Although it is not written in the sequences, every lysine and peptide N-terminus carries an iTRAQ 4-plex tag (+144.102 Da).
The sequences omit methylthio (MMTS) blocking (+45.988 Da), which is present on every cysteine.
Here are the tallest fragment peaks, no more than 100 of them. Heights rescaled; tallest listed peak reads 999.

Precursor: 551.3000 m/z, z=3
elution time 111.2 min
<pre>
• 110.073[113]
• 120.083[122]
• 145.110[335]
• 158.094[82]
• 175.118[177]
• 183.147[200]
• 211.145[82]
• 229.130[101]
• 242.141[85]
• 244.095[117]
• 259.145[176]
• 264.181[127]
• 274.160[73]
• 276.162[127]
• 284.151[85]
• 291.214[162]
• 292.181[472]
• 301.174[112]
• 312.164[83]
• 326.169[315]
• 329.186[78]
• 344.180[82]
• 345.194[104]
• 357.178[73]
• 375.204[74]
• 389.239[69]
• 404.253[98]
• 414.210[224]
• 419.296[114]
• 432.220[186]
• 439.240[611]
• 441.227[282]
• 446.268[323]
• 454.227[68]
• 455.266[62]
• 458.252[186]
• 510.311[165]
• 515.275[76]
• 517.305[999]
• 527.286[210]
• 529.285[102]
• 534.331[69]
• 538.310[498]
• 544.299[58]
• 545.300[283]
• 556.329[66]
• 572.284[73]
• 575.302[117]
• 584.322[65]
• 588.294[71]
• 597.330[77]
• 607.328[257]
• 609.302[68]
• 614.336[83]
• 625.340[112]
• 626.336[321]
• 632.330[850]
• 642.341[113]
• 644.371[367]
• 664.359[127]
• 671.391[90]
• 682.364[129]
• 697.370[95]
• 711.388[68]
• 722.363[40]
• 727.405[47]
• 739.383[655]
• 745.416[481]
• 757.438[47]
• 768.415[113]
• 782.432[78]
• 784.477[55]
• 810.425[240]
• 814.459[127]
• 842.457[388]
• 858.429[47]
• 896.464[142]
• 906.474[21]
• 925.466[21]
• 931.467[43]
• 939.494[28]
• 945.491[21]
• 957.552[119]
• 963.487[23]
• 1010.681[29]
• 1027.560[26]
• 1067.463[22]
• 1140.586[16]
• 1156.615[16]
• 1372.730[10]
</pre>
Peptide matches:
1) FFVSGGAPLDAGITR | firm
Monoisotopic mass: 1650.8851 Da | Error: -4.2 ppm | Explained intensity: 58% | Bonds covered: 13 of 14 | Protein match: Long-chain fatty acid--CoA ligase (DN052_07100, A0A2W1K7E8) | Position in protein: 338-352 | Residues the ladder does not order: G12-I13
Assigned peaks: F immonium (120.08); cleaved tag (145.11); y1-NH3 (158.09); y1 (175.12); a1 (264.18); y2 (276.16); b1 (292.18); internal PLD (326.17); b2 (439.24); y4 (446.27); internal PLDAG (454.23); a3 (510.31); y5 (517.31); b3 (538.31); parent-H2O(3+) (545.30); y13(2+) (607.33); b4 (625.34); y6 (632.33); b5-H2O (664.36); b5 (682.36); a6 (711.39); y7-H2O (727.41); b6 (739.38); y7 (745.42); b7 (810.43); y8 (842.46); y9-NH3 (896.46); y11 (1027.56)

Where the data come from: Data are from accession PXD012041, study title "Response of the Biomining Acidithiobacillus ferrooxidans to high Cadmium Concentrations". Species: Acidithiobacillus ferrooxidans ATCC 53993. Recorded for this sample: strain: ATCC 53993; material: cells; itraq mix: control (114), adapted to 100 mM CdSO4 (115), 60 min shock in 75 mM CdSO4 (116). Protease used: trypsin. MS used: TripleTOF 5600.